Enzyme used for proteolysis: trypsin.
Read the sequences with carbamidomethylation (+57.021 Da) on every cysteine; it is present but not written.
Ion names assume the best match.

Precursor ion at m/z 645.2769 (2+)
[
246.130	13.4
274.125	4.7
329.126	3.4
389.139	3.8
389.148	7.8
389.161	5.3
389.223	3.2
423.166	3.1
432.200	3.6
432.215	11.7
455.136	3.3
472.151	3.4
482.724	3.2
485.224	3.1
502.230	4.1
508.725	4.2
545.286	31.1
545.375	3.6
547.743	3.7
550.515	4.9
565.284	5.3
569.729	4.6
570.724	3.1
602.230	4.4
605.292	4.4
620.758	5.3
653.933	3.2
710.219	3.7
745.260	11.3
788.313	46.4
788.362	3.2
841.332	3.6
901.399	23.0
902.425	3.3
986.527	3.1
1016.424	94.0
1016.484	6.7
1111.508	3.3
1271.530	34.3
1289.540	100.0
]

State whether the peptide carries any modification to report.
Yes. Modification(s): phosphorylation on Y5.

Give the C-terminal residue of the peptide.
R = arginine.

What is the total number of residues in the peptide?
Residue count: 9.

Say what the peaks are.
| m/z | ion |
|---|---|
| 246.13 | a2 |
| 274.13 | b2 |
| 389.15 | b3 |
| 432.20 | y3 |
| 502.23 | b4 |
| 508.73 | y7^2 |
| 545.29 | y4 |
| 745.26 | b5 |
| 788.31 | y5 |
| 901.40 | y6 |
| 1016.42 | y7 |
| 1111.51 | y8-18 |
| 1289.54 | precursor |

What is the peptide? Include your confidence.
CLDLY(+79.97)LCPR (firm, 99%)